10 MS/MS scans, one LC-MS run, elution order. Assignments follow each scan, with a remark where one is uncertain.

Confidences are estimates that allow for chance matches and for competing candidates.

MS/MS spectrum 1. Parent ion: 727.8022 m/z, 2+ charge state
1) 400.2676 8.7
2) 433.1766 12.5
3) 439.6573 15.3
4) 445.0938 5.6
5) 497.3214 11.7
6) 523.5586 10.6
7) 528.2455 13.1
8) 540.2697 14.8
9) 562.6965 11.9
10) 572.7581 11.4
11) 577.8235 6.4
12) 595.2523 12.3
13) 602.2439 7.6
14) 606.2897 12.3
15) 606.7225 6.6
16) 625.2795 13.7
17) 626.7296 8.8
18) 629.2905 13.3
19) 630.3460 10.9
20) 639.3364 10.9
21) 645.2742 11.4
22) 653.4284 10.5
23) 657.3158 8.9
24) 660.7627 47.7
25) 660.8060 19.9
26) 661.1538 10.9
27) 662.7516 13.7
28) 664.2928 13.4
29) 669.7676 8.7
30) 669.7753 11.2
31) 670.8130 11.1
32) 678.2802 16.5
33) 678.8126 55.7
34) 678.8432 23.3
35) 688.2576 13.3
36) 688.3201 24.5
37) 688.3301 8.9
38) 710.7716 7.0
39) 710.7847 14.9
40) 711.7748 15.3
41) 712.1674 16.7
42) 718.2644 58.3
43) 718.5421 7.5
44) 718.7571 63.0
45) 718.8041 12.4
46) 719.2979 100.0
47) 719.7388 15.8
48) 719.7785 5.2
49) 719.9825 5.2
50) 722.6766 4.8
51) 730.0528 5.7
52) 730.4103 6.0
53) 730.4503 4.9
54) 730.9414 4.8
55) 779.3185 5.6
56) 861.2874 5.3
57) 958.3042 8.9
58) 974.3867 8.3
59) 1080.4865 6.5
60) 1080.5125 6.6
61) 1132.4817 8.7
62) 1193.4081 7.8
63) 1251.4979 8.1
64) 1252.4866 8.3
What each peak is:
400.2676  y3+
497.3214  y4+
540.2697  y8-H2O++
606.2897  y9++
653.4284  y5+
678.8126  prec-H3PO4++
718.8041  prec-H2O++
719.2979  prec-NH3++
Candidates, best first:
1. Y[Phospho]NSY[Phospho]NRPRPK	0.65
2. YNS[Phospho]Y[Phospho]NRPRPK	0.15
3. Y[Phospho]NS[Phospho]YNRPRPK	0.10
The doubt is over which residue is modified.

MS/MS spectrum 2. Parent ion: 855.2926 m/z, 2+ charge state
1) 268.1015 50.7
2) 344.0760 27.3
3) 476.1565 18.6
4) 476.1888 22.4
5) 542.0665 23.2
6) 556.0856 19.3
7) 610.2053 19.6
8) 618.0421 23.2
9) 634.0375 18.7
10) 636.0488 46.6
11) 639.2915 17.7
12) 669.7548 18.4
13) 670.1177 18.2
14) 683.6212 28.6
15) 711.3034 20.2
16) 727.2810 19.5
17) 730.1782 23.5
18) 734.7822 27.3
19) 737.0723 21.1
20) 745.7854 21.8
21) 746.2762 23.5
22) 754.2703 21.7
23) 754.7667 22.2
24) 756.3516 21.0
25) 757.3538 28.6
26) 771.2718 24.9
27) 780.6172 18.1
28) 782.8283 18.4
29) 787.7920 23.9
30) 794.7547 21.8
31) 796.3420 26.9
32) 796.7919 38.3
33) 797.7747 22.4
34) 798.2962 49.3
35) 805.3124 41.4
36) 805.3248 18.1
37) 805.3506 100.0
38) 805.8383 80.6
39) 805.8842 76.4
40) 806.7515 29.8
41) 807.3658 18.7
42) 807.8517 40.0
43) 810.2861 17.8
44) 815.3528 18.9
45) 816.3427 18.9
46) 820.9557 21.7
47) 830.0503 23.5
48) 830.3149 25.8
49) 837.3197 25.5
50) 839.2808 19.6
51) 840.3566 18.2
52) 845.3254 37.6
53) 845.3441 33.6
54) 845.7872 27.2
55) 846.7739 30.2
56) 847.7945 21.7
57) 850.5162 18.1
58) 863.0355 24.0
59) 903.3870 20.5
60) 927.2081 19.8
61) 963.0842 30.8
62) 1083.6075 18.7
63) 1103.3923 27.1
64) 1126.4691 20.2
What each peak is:
476.1565  b5+
669.7548  y12-H3PO4++
754.2703  y13++
754.7667  y13++ isotope
846.7739  prec-NH3++
1103.3923  y9+
Candidates, best first:
1. SDASDMNSDTS[Phospho]PSC[Carbamidomethyl]R	0.60
2. SDASDMNSDTSPS[Phospho]C[Carbamidomethyl]R	0.15
3. SDASDMNSDT[Phospho]SPSC[Carbamidomethyl]R	0.10
4. SDASDMNS[Phospho]DTSPSC[Carbamidomethyl]R	0.05
The doubt is over which residue is modified.

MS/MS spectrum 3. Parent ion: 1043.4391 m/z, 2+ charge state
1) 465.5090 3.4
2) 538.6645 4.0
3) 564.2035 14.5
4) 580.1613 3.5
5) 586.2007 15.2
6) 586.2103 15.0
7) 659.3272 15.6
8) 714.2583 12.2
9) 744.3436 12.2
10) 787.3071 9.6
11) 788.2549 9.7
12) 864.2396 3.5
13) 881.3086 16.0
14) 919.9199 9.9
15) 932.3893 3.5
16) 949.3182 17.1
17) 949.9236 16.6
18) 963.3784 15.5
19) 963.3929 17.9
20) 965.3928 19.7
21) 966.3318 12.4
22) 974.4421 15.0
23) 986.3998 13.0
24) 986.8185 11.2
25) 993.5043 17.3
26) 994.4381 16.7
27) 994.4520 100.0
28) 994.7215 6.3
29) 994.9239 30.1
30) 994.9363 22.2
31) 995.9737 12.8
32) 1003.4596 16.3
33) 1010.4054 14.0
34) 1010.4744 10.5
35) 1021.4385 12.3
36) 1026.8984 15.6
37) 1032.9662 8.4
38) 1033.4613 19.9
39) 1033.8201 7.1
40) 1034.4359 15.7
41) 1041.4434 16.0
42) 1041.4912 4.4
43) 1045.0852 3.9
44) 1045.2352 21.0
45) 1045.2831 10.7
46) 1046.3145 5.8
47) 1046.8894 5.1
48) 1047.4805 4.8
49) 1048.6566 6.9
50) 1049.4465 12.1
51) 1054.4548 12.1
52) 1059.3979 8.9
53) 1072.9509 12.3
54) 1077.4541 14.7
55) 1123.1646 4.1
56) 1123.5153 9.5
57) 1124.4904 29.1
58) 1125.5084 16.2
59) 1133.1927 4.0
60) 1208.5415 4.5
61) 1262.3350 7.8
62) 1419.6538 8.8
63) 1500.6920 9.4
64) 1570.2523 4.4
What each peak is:
564.2035  y4+
586.2007  b4+
714.2583  b5+
744.3436  b7-H3PO4+
963.3784  y8+
965.3928  y17++
994.4520  prec-H3PO4++
1010.4054  b9+
1034.4359  prec-H2O++
Candidates, best first:
1. RFS[Phospho]DQAGPAIPTSNSY[Phospho]SK	0.70
2. RFS[Phospho]DQAGPAIPTSNSYS[Phospho]K	0.10
3. RFS[Phospho]DQAGPAIPTSNS[Phospho]YSK	0.05
4. none of these	0.15
The doubt is over which residue is modified.

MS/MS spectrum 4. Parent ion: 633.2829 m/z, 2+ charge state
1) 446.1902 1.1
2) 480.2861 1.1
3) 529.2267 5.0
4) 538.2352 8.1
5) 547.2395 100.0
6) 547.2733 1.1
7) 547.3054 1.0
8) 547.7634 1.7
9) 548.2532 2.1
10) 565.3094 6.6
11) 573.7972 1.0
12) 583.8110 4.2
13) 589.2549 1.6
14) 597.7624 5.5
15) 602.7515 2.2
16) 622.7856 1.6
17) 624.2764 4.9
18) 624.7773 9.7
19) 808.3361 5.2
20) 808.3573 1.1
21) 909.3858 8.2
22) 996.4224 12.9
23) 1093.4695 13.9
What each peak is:
446.1902  y7-H2O++
538.2352  y9-H2O++
547.2395  y9++
565.3094  y5+
589.2549  y10-NH3++
597.7624  y10++
624.2764  prec-H2O++
808.3361  y6+
909.3858  y7+
996.4224  y8+
1093.4695  y9+
Candidates, best first:
1. ATPSTY[Phospho]SGVFR	0.99

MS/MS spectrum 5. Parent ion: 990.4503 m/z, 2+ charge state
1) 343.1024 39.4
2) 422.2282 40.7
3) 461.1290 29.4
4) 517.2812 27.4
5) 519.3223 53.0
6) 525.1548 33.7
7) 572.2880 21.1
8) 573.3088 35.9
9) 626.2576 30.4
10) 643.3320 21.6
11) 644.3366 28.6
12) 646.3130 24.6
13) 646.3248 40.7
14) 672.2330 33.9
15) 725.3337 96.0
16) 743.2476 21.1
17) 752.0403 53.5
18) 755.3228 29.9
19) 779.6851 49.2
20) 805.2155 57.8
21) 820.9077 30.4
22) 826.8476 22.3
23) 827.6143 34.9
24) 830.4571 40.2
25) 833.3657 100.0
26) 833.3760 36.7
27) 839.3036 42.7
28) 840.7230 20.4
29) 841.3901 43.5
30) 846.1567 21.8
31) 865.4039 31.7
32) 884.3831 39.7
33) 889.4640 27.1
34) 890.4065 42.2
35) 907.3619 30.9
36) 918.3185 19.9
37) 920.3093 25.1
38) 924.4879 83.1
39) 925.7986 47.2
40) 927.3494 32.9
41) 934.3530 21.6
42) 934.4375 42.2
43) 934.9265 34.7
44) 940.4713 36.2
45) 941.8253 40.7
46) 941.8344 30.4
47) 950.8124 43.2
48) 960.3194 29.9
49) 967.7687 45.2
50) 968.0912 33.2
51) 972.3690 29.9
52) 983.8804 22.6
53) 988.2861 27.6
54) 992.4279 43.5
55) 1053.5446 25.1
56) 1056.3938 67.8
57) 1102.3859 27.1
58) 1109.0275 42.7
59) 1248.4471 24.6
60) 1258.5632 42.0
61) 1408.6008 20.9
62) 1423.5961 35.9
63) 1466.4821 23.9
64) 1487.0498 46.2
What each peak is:
572.2880  y6+
833.3657  y16++
839.3036  b7-NH3+
924.4879  y10+
927.3494  b8+
1053.5446  y11+
1056.3938  b9+
1408.6008  b13+
Candidates, best first:
1. NVTPNSY[Phospho]AEPLAAPGGGER	0.55
2. none of these	0.45

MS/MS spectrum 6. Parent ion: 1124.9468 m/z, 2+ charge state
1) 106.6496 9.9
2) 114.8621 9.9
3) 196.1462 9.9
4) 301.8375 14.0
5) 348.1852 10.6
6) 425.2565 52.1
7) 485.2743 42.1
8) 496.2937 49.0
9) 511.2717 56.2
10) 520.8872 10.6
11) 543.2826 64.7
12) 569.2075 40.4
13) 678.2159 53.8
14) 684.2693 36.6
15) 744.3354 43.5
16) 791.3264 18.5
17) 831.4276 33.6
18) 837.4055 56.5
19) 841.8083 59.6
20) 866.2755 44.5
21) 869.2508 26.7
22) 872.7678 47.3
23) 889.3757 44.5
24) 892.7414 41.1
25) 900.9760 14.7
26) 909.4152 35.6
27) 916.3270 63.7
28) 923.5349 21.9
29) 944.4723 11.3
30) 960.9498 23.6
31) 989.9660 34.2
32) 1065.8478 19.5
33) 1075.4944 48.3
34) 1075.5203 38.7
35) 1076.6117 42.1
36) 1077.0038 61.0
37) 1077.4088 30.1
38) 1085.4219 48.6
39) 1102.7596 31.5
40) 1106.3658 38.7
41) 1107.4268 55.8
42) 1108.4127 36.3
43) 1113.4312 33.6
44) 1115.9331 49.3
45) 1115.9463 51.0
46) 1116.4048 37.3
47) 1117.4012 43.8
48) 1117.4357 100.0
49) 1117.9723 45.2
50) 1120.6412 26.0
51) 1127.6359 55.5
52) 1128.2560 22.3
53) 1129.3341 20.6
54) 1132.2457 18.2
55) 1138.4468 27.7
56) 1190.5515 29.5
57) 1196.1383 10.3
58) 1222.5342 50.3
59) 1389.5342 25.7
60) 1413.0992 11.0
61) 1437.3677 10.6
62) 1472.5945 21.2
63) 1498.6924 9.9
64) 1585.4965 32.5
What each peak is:
425.2565  y3+
496.2937  y4+
678.2159  b5+
684.2693  y12-H2O++
1115.9331  prec-H2O++
1472.5945  y13+
Candidates, best first:
1. C[Carbamidomethyl]ELC[Carbamidomethyl]DVSC[Carbamidomethyl]TGADAY[Phospho]AAHIR	0.45
2. C[Carbamidomethyl]ELC[Carbamidomethyl]DVSC[Carbamidomethyl]T[Phospho]GADAYAAHIR	0.10
3. none of these	0.45
The doubt is over which residue is modified.

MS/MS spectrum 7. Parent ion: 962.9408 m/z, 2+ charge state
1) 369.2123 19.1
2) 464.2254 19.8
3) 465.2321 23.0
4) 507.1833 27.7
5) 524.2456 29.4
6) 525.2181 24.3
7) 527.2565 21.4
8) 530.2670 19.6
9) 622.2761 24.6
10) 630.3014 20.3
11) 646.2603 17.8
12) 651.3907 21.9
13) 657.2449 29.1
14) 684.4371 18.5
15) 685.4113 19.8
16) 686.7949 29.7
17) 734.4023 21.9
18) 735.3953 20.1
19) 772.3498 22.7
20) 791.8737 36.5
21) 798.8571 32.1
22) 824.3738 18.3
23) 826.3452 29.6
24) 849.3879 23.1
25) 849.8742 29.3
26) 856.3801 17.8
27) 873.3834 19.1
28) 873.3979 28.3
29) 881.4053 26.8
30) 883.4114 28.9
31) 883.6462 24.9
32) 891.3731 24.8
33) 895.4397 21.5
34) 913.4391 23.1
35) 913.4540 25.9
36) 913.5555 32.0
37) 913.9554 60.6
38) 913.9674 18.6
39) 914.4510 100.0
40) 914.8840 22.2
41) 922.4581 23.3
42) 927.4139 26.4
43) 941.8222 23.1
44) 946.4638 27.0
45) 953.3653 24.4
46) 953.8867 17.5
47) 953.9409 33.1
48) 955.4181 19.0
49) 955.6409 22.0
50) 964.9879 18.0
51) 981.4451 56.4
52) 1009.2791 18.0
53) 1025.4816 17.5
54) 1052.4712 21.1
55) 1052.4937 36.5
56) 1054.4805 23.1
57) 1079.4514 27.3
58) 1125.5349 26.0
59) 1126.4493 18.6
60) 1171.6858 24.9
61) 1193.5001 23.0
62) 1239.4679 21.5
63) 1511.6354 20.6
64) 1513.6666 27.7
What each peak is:
524.2456  y4+
772.3498  b7+
849.3879  y15++
856.3801  b8-NH3+
873.3979  b8+
913.9554  prec-H3PO4++
914.4510  prec-H3PO4++ isotope
927.4139  b9-NH3+
953.9409  prec-H2O++
981.4451  y8+
1052.4937  y9+
1511.6354  y13+
Candidates, best first:
1. LNVSDENTASC[Carbamidomethyl]PLS[Phospho]PIK	0.90

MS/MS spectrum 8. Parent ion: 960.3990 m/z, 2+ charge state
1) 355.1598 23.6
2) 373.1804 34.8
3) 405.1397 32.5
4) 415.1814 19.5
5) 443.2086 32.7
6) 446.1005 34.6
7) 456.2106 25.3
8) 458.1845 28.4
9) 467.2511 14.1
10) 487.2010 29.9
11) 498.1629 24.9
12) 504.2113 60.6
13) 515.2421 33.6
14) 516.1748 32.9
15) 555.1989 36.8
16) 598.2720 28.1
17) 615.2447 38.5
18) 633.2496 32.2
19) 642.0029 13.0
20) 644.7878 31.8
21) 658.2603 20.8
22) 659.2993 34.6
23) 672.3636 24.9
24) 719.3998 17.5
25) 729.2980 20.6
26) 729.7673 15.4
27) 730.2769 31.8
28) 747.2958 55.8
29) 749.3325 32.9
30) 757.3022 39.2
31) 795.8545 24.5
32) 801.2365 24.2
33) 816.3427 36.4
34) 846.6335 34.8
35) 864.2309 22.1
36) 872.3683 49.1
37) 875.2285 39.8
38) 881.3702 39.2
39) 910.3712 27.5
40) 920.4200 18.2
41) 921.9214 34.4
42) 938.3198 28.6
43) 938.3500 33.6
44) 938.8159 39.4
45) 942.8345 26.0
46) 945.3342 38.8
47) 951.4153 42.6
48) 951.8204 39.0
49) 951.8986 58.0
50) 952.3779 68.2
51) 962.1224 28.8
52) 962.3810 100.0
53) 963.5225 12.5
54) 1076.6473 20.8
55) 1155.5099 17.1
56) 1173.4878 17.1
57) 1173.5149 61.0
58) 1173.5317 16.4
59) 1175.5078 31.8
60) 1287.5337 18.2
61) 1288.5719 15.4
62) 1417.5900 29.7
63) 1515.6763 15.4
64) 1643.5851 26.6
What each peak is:
405.1397  b4+
458.1845  internal-DVEN
504.2113  b5+
615.2447  b6-H2O+
633.2496  b6+
729.2980  b7-H2O+
730.2769  b7-NH3+
747.2958  b7+
749.3325  y12-H2O++
801.2365  internal-PDY[Phospho]SEE
872.3683  y14-H2O++
881.3702  y14++
951.4153  prec-H2O++
951.8986  prec-NH3++
1155.5099  y9-H2O+
1173.5149  y9+
1287.5337  y10+
1515.6763  y12+
1643.5851  b14-NH3+
Candidates, best first:
1. ASMDVENPDY[Phospho]SEEILK	0.85
2. none of these	0.15

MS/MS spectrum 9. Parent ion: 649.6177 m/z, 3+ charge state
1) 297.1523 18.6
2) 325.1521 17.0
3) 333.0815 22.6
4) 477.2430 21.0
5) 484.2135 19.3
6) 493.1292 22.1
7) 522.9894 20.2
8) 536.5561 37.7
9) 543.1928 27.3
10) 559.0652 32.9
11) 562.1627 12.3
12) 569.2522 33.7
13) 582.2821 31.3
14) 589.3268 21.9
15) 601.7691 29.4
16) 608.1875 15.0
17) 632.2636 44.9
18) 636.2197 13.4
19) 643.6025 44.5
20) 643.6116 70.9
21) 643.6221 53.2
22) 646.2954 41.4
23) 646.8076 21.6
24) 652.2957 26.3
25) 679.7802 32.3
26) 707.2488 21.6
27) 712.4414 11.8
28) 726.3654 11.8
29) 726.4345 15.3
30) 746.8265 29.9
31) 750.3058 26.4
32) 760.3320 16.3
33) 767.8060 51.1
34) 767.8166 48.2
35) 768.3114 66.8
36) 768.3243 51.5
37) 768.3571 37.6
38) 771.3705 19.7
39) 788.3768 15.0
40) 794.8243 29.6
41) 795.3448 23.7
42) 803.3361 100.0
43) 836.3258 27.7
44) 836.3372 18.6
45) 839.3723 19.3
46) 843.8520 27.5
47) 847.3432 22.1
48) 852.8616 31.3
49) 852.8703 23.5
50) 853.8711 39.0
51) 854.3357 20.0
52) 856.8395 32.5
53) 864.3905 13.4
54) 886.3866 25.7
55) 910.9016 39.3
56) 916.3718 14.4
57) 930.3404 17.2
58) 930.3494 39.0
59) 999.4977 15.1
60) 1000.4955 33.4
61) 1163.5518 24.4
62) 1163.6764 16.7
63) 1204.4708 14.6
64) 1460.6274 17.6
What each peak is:
325.1521  b3-NH3+
589.3268  y5+
643.6116  prec-H2O+++
646.2954  y10++
726.3654  y6+
767.8166  y11++
768.3114  y11++ isotope
768.3243  y11++ isotope
794.8243  y12-NH3++
803.3361  y12++
843.8520  y13-H2O++
852.8703  y13++
856.8395  b13-NH3++
930.3404  b7-H2O+
999.4977  y8+
Candidates, best first:
1. QNVAY[Phospho]EYLC[Carbamidomethyl]HLEEAK	0.80
2. QNVAYEY[Phospho]LC[Carbamidomethyl]HLEEAK	0.20
The doubt is over which residue is modified.

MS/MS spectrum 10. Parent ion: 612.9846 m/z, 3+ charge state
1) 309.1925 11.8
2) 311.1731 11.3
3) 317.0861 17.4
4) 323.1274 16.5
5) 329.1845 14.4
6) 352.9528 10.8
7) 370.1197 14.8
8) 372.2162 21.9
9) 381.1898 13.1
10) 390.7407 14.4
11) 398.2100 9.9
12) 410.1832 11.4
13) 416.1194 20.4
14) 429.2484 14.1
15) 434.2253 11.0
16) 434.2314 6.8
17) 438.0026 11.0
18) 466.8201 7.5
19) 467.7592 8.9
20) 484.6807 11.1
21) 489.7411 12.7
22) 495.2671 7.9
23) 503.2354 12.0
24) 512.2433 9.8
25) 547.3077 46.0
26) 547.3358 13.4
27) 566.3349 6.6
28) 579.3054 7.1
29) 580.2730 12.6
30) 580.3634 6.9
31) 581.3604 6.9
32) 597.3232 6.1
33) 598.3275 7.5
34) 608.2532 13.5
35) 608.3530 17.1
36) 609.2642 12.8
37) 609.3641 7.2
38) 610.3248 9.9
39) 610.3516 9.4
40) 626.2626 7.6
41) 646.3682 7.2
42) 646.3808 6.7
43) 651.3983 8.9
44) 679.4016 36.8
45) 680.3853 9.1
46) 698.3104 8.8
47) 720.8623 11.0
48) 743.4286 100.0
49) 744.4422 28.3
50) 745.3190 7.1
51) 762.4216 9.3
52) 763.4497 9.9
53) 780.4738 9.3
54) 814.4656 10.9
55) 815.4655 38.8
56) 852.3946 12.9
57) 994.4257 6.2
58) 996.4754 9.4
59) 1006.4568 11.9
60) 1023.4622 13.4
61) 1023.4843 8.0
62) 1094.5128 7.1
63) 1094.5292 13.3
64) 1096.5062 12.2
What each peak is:
329.1845  y3-H2O+
372.2162  y7++
416.1194  internal-ATY[Phospho]
429.2484  internal-FPLA
434.2253  y4+
495.2671  b4+
503.2354  b8-H2O++
512.2433  b8++
547.3077  y5+
580.3634  a5+
597.3232  internal-PVISAE
608.3530  b5+
646.3808  y6+
651.3983  a6+
679.4016  b6+
743.4286  y7+
762.4216  b7-H2O+
814.4656  y8+
1023.4622  b8+
1094.5128  b9+
Candidates, best first:
1. IHFPLATY[Phospho]APVISAEK	0.95

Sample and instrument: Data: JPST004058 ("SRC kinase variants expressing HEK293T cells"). Source species: Homo sapiens. HEK293T cells expressing GFP-fused SRC kinase domain variants were compared with GFP-only control cells. Phosphopeptides were enriched and analysed by phosphoproteomics to study the effects of the variants. Experimental condition: strain: HEK293T; material: cell lysate; extract: TiO2 phosphopeptide enrichment. The digest was prepared with trypsin.